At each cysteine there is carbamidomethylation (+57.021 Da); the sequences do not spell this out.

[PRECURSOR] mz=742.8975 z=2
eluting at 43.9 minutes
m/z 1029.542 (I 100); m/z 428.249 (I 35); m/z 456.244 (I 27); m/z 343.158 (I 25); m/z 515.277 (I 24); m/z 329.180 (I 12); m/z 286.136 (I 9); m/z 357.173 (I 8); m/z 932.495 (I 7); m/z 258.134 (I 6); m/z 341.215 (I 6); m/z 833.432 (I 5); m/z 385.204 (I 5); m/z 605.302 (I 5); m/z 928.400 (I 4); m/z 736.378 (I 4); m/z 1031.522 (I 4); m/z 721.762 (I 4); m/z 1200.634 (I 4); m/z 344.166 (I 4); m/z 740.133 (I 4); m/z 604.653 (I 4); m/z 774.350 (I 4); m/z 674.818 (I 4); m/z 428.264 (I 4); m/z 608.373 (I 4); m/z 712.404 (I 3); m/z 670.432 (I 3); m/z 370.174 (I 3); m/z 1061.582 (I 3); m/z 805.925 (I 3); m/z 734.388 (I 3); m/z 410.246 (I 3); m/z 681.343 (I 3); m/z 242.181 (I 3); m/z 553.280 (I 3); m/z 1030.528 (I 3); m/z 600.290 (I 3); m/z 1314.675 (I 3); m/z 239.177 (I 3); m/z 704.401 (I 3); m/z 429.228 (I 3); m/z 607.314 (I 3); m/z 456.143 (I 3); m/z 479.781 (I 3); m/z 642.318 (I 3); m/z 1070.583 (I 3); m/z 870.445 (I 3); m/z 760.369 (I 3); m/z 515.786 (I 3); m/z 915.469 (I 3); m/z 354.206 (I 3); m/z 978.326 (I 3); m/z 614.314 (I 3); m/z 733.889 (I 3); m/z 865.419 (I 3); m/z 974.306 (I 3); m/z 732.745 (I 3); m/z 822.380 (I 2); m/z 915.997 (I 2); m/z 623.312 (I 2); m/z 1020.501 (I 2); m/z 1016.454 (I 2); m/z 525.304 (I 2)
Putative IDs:
#1 VADGIPVEVESIEK (99%)
PTMs: none
Calculated mass: 1483.7770 Da
Precursor mass error: +2.3 ppm
Explained intensity: 60%
Backbone bonds with an ion: 7 of 13
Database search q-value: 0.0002
Observed mass: 1483.780 Da
Stretches of unproven order: V1-A2, E8-V9, E10-K14
Fragment assignments: 1029.542: y9 | 428.249: a5 | 456.244: b5 | 343.158: b4 | 515.277: y9++ | 286.136: b3 | 357.173: ADGI internal | 932.495: y8 | 833.432: y7 | 605.302: y5 | 734.388: precursor-NH3++ | 1314.675: y12 | 915.469: y8-NH3 | 733.889: precursor-H2O++

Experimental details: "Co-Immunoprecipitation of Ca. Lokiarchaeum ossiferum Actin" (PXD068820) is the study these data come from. The sample material stems from Candidatus Lokiarchaeum ossiferum. Sample details: material: formaldehyde-crosslinked cell lysate; treatment: anti-Lokiactin antibody pull-down; extract: immunoprecipitation, on-bead digest. Proteins were subjected to digestion with trypsin. Note that the instrument was timsTOF HT.